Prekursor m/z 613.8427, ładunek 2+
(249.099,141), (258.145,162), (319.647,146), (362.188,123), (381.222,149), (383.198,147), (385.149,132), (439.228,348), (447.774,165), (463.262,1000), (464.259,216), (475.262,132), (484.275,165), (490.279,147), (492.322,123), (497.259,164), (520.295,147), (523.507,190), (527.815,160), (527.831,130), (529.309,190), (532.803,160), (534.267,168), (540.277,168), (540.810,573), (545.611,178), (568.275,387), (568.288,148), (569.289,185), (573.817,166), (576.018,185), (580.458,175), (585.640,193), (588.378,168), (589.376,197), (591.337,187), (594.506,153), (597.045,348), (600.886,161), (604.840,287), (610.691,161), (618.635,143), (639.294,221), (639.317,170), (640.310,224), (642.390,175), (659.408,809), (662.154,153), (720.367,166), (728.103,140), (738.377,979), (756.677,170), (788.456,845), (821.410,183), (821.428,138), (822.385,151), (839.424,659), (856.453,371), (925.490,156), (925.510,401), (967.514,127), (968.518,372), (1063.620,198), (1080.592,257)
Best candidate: TSIHEAVTKIQ
Est. probability: 99%
PTMs: none
Formula: C53H91N15O18
Calculated monoisotopic mass: 1225.6667 Da
Explained intensity: 49%
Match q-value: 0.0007
Protein: Aspartate aminotransferase, cytoplasmic (Got1, P05201)
Measured neutral mass: 1225.671 Da
Identified fragments: b4 = 439.228; y8(2+) = 463.262; b9-18(2+) = 475.262; a5 = 540.277; b10(2+) = 540.810; b5 = 568.275; y5 = 588.378; parent-18(2+) = 604.840; b6 = 639.317; y6-17 = 642.390; y6 = 659.408; b7-18 = 720.367; b7 = 738.377; y7 = 788.456; b8-18 = 821.410; b8 = 839.424; y8 = 925.510; b9 = 967.514; b10 = 1080.592

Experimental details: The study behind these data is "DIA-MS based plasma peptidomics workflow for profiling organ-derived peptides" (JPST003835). The sample originates from Mus musculus. Experimental condition: material: liver; extract: endogenous peptide extract. No digest: the peptides were measured without adding a protease. Data acquired on timsTOF HT.